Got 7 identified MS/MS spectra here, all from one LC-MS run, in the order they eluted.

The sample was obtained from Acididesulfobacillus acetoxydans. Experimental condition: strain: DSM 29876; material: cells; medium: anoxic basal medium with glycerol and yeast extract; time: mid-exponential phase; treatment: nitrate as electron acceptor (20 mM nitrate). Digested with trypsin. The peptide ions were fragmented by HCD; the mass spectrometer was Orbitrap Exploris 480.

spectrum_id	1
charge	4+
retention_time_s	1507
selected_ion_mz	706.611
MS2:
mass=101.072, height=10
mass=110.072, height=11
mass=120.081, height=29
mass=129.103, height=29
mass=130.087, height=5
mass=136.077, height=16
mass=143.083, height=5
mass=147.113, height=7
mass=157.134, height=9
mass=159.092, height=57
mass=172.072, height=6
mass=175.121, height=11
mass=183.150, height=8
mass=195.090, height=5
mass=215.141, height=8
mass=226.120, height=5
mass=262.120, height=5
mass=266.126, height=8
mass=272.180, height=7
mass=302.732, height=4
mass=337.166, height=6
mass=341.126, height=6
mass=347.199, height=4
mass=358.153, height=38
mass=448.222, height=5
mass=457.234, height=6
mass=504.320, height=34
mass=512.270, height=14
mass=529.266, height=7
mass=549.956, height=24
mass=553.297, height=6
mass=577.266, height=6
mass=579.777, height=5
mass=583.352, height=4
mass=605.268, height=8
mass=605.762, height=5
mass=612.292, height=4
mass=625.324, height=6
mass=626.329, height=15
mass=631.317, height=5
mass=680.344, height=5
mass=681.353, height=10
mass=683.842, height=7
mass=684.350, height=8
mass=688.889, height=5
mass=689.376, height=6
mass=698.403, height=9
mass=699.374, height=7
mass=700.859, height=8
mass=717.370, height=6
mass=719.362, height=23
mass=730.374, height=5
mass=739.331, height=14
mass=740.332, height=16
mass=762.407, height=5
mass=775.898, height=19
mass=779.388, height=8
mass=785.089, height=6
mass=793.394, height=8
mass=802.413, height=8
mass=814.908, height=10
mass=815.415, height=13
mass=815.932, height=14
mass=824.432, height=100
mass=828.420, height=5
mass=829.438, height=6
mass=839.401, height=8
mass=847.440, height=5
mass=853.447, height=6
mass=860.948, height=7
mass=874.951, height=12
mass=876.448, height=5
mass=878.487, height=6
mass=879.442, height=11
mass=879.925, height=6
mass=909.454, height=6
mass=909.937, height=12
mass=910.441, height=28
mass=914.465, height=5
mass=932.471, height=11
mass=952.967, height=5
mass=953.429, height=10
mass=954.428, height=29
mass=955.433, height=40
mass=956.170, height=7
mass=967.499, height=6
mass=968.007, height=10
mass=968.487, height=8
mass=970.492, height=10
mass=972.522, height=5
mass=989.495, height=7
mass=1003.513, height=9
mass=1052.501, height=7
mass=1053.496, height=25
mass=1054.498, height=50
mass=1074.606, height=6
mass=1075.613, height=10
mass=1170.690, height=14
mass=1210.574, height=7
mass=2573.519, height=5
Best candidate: ELKEAGAFNDTPLADLDSKDYAQRR
P(correct): 0.99
PTMs: none; Cleavages seen: 12 of 24; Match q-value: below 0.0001
Peak annotations:
| m/z | ion |
|---|---|
| 175.12 | y(1) |
| 347.20 | y(5)++ |
| 512.27 | y(8)++ |
| 626.33 | y(10)++ |
| 683.84 | y(11)++ |
| 719.36 | y(12)++ |
| 775.90 | y(13)++ |
| 824.43 | y(14)++ |
| 549.96 | y(14)+++ |
| 874.95 | y(15)++ |
| 932.47 | y(16)++ |
| 989.50 | y(17)++ |
| 699.37 | b(7) |
| 815.42 | y(14)-H2O++ |
| 815.93 | y(14)-NH3++ |
| 1054.50 | y(18)-NH3++ |
| 553.30 | b(5)-H2O |
| 681.35 | b(7)-H2O |
| 828.42 | b(8)-H2O |
| 579.78 | b(11)-H2O++ |
| 215.14 | a(2) |
| 625.32 | internal PLADLD |
| 101.07 | imm(Q) |
| 120.08 | imm(F) |
| 136.08 | imm(Y) |
Looks chimeric with: NGWVDVYENEGK, 2+, precursor 705.32. Ions: y(1) 147.11, b(2) 172.07, b(3) 358.15, y(6) 739.33, y(8) 953.43, y(9) 1052.50

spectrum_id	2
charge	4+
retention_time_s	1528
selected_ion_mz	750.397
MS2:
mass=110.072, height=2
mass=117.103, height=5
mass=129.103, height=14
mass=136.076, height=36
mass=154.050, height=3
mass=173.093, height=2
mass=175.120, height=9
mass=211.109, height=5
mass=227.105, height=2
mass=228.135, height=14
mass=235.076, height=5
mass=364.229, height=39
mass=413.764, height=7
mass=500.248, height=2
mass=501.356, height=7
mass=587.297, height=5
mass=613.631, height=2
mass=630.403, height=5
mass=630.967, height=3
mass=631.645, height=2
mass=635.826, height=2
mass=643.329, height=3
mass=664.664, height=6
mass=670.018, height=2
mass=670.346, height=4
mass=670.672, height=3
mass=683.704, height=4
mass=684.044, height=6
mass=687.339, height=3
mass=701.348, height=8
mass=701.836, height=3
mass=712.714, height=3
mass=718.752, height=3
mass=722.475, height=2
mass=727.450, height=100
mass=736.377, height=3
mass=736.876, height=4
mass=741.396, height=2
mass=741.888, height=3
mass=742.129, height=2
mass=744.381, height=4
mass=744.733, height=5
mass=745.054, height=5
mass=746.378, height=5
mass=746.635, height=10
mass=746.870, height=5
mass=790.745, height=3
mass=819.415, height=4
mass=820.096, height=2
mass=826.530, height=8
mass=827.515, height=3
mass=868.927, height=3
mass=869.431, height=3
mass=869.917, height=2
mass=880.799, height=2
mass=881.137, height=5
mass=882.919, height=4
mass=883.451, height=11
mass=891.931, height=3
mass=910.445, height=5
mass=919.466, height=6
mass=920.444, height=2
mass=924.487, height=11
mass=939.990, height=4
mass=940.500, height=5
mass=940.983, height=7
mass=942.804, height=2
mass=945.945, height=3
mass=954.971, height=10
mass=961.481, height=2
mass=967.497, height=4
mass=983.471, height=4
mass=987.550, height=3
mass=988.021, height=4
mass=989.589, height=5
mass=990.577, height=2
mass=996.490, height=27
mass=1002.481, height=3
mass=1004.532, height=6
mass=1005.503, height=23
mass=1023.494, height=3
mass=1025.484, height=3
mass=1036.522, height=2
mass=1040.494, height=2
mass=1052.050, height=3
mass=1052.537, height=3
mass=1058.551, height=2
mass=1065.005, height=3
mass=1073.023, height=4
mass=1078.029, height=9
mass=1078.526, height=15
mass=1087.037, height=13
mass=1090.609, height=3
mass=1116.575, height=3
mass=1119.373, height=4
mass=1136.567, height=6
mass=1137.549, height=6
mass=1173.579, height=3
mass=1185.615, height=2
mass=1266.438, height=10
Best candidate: VQMALSHEEPDRVPFTATYVPEVVKR
P(correct): 0.99
PTMs: none; Cleavages seen: 16 of 25; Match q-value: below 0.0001; Source protein: Uroporphyrinogen decarboxylase (DEACI_1917, A0A8S0XX02); Position in protein: 45-70
Peak annotations:
| m/z | ion |
|---|---|
| 175.12 | y(1) |
| 501.36 | y(4) |
| 630.40 | y(5) |
| 727.45 | y(6) |
| 364.23 | y(6)++ |
| 826.53 | y(7) |
| 413.76 | y(7)++ |
| 989.59 | y(8) |
| 1090.61 | y(9) |
| 987.55 | y(17)++ |
| 1052.05 | y(18)++ |
| 1116.58 | y(19)++ |
| 744.73 | y(19)+++ |
| 819.42 | y(21)+++ |
| 880.80 | y(23)+++ |
| 924.49 | y(24)+++ |
| 228.14 | b(2) |
| 1025.48 | b(9) |
| 746.87 | b(13)++ |
| 868.93 | b(15)++ |
| 919.47 | b(16)++ |
| 954.97 | b(17)++ |
| 1005.50 | b(18)++ |
| 670.67 | b(18)+++ |
| 1087.04 | b(19)++ |
| 1136.57 | b(20)++ |
| 211.11 | b(2)-NH3 |
| 910.45 | b(16)-H2O++ |
| 996.49 | b(18)-H2O++ |
| 1078.03 | b(19)-H2O++ |
| 1078.53 | b(19)-NH3++ |
| 173.09 | internal TA |
| 227.11 | internal EP |
| 110.07 | imm(H) |
| 136.08 | imm(Y) |
| 869.43 | b(15)++ 13C |
| 881.14 | y(23)+++ 13C |

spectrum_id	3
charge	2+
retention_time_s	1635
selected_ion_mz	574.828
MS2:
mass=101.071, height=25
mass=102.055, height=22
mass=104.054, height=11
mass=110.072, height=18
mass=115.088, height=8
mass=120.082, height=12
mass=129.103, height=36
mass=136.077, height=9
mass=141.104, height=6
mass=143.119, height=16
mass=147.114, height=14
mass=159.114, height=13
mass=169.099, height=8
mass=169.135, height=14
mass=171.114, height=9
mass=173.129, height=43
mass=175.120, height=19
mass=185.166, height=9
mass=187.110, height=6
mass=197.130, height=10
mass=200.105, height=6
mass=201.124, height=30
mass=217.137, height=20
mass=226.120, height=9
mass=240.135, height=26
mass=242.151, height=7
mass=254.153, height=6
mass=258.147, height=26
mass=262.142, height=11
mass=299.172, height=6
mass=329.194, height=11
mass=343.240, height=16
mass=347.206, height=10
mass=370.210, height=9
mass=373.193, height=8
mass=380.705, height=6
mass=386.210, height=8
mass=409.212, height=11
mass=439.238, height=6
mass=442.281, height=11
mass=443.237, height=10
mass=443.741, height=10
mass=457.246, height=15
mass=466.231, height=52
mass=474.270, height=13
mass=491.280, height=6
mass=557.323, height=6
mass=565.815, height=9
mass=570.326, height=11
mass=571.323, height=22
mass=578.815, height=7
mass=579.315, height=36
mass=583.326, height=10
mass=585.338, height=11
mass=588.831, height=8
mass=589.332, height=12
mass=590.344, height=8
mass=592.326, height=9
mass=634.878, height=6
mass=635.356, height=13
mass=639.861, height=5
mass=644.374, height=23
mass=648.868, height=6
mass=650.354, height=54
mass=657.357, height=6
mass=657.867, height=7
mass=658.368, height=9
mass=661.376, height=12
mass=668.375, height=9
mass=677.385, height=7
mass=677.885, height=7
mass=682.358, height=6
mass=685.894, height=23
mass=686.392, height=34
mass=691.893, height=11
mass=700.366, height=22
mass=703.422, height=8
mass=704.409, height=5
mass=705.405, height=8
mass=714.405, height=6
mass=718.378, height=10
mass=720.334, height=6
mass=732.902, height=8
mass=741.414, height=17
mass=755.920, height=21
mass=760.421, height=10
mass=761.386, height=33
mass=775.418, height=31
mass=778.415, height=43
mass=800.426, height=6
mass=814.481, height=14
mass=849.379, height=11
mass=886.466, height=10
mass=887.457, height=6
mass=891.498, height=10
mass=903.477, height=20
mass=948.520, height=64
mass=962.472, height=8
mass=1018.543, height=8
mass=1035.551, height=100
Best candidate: ISGLQAIGFDK
P(correct): 0.90
PTMs: none; Cleavages seen: 10 of 10; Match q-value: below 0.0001; Source protein: Copper-exporting P-type ATPase (DEACI_1058, A0A8S0Y287); Position in protein: 643-653
Peak annotations:
| m/z | ion |
|---|---|
| 147.11 | y(1) |
| 262.14 | y(2) |
| 409.21 | y(3) |
| 466.23 | y(4) |
| 579.32 | y(5) |
| 650.35 | y(6) |
| 778.42 | y(7) |
| 891.50 | y(8) |
| 948.52 | y(9) |
| 1035.55 | y(10) |
| 201.12 | b(2) |
| 258.15 | b(3) |
| 570.33 | b(6) |
| 129.10 | y(1)-H2O |
| 761.39 | y(7)-NH3 |
| 380.71 | y(7)-H2O++ |
| 240.14 | b(3)-H2O |
| 173.13 | a(2) |
| 565.82 | p-H2O++ |
| 242.15 | internal AIG |
| 299.17 | internal GLQ |
| 370.21 | internal GLQA |
| 101.07 | imm(Q) |
| 120.08 | imm(F) |
Looks chimeric with: RVDYEGELVAVMGRK, 3+, precursor 574.64. Ions: y(4) 491.28, y(5) 590.34, b(6) 720.33, b(7) 849.38

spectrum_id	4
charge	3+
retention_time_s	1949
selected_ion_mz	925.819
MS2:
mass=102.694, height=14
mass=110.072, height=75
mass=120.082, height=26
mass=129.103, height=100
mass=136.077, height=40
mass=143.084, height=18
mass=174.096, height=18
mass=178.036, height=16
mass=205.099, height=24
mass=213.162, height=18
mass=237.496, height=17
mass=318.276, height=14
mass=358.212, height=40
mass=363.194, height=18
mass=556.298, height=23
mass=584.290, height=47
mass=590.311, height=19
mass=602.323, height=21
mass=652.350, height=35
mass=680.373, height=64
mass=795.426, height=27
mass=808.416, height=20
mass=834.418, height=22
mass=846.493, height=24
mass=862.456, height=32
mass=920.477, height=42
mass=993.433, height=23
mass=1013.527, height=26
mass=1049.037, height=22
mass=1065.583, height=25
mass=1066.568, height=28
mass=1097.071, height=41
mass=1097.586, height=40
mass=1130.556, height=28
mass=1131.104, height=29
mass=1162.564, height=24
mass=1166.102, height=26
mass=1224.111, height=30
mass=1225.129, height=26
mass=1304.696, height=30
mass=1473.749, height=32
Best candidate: GFELHPIGTIHTPYFSLNAPPQPNK
P(correct): 0.90
PTMs: none; Cleavages seen: 7 of 24; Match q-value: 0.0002; Source protein: Uncharacterized domain UPF0066, YaeB-like domain (DEACI_1298, A0A8S0Y2D2); Position in protein: 2-26
Peak annotations:
| m/z | ion |
|---|---|
| 358.21 | y(3) |
| 680.37 | y(6) |
| 205.10 | b(2) |
| 584.29 | b(5) |
| 1065.58 | b(10) |
| 652.35 | b(12)++ |
| 1097.07 | b(20)++ |
| 129.10 | y(1)-H2O |
| 110.07 | imm(H) |
| 120.08 | imm(F) |
| 136.08 | imm(Y) |

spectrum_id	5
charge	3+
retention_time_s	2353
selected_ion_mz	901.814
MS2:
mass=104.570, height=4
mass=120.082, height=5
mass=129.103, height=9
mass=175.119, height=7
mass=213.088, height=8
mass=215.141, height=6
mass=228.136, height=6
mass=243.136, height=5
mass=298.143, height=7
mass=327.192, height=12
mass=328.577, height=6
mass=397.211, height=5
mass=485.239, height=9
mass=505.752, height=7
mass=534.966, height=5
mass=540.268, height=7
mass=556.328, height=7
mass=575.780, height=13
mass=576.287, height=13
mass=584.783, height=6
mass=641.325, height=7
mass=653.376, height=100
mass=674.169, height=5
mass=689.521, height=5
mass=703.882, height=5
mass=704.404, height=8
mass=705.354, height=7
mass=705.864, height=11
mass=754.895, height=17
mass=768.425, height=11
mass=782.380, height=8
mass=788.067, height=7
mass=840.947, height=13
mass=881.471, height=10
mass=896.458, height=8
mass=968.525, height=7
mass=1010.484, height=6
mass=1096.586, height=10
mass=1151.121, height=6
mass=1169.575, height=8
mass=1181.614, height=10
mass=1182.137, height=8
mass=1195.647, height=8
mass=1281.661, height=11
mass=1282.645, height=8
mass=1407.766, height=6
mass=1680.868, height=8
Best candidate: ERGAAPAEVESALQVVQSLDPPGVGAR
P(correct): 0.99
PTMs: none; Cleavages seen: 13 of 26; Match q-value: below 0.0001; Source protein: DNA-directed RNA polymerase (DEACI_0314, A0A8S0XUS4); Position in protein: 154-180
Peak annotations:
| m/z | ion |
|---|---|
| 175.12 | y(1) |
| 556.33 | y(6) |
| 653.38 | y(7) |
| 327.19 | y(7)++ |
| 881.47 | y(9) |
| 968.53 | y(10) |
| 1096.59 | y(11) |
| 1195.65 | y(12) |
| 768.43 | y(15)++ |
| 485.24 | b(5) |
| 782.38 | b(8) |
| 1010.48 | b(10) |
| 505.75 | b(10)++ |
| 584.78 | b(12)++ |
| 1281.66 | b(13) |
| 641.33 | b(13)++ |
| 705.35 | b(14)++ |
| 754.90 | b(15)++ |
| 540.27 | b(11)-H2O++ |
| 575.78 | b(12)-H2O++ |
| 213.09 | internal DP |
| 228.14 | internal QV |
| 298.14 | internal PAE |
| 397.21 | internal PAEV |
| 576.29 | b(12)-H2O++ 13C |

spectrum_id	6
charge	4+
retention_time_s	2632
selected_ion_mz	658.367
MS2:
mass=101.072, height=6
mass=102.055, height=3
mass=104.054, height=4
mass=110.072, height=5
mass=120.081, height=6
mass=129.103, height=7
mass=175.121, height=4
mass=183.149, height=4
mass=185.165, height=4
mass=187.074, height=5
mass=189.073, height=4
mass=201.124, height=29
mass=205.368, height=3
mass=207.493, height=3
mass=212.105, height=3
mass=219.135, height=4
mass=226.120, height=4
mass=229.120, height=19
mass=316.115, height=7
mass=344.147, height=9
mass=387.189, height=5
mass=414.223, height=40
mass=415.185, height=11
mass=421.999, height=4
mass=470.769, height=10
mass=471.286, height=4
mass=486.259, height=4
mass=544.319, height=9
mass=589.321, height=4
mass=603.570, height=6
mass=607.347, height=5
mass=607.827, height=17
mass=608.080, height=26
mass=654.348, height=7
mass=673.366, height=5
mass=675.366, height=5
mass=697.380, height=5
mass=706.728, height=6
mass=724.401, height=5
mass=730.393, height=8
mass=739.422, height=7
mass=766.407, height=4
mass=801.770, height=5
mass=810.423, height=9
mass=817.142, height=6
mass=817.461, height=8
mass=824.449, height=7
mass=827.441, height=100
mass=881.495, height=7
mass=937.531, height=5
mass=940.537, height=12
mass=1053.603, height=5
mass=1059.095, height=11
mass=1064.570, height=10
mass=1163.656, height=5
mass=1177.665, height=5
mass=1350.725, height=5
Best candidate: VEDAVGSVLLHDLTQILPGESKGPR
P(correct): 0.99
PTMs: none; Cleavages seen: 13 of 24; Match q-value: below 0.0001; Source protein: Molybdopterin molybdenumtransferase (DEACI_2566, A0A8S0Y3B0); Position in protein: 6-30
Peak annotations:
| m/z | ion |
|---|---|
| 175.12 | y(1) |
| 544.32 | y(5) |
| 673.37 | y(6) |
| 730.39 | y(7) |
| 827.44 | y(8) |
| 414.22 | y(8)++ |
| 940.54 | y(9) |
| 470.77 | y(9)++ |
| 1053.60 | y(10) |
| 824.45 | y(15)++ |
| 937.53 | y(17)++ |
| 1059.10 | y(20)++ |
| 739.42 | y(21)+++ |
| 229.12 | b(2) |
| 344.15 | b(3) |
| 415.19 | b(4) |
| 810.42 | y(8)-NH3 |
| 1163.66 | y(11)-H2O |
| 201.12 | a(2) |
| 387.19 | a(4) |
| 187.07 | internal DA |
| 316.12 | internal EDA |
| 101.07 | imm(Q) |
| 102.06 | imm(E) |
| 110.07 | imm(H) |

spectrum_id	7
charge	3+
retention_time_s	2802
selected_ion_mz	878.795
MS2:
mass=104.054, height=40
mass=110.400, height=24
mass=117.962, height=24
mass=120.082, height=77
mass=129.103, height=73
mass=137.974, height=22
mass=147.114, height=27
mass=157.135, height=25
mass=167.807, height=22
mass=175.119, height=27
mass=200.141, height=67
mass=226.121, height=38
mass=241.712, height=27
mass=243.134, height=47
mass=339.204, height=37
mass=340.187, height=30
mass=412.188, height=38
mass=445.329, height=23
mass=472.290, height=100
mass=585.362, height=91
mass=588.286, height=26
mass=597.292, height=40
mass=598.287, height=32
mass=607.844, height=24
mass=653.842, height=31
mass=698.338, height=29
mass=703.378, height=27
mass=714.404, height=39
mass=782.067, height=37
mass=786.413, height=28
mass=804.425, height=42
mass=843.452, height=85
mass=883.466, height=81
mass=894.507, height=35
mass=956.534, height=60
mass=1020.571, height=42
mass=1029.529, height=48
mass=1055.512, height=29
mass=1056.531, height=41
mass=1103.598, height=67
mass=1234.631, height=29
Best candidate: NIGYGVVTPQLEEMFLEEPELVK
P(correct): 0.90
PTMs: none; Cleavages seen: 10 of 22; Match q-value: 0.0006; Source protein: Stage IV sporulation protein A (DEACI_2607, A0A8S0Y3G1); Position in protein: 364-386
Peak annotations:
| m/z | ion |
|---|---|
| 147.11 | y(1) |
| 585.36 | y(5) |
| 714.40 | y(6) |
| 843.45 | y(7) |
| 956.53 | y(8) |
| 1103.60 | y(9) |
| 1234.63 | y(10) |
| 703.38 | b(7) |
| 804.43 | b(8) |
| 1029.53 | b(10) |
| 129.10 | y(1)-H2O |
| 786.41 | b(8)-H2O |
| 883.47 | b(9)-H2O |
| 200.14 | a(2) |
| 226.12 | internal PQ |
| 243.13 | internal LE |
| 339.20 | internal PQL |
| 340.19 | internal PEL |
| 597.29 | internal PQLEE |
| 104.05 | imm(M) |
| 120.08 | imm(F) |